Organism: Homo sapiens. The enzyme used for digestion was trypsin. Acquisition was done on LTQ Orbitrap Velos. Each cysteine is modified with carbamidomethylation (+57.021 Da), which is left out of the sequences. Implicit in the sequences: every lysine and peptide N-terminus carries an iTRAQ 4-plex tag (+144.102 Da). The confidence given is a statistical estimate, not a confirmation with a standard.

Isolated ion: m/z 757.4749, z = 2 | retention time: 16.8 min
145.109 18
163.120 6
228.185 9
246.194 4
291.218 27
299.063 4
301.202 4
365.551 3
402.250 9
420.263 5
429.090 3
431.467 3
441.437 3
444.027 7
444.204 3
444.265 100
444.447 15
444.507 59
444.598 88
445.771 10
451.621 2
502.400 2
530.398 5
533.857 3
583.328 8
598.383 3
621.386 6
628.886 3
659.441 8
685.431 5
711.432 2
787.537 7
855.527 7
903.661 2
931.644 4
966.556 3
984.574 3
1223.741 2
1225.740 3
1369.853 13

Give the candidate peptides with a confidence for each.
LKEKYEK (almost certain, 99%)

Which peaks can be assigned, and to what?
291.218 y1 | 420.263 y2 | 583.328 y3 | 855.527 y4 | 984.574 y5 | 628.886 y6^2+ | 530.398 b2 | 659.441 b3 | 931.644 b4 | 1223.741 b6 | 402.250 y2-18 | 966.556 y5-18 | 502.400 a2 | 145.109 cleaved tag

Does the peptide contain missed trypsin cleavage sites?
The peptide has 2, after K2 and K4.

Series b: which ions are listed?
b2, b3, b4 and b6.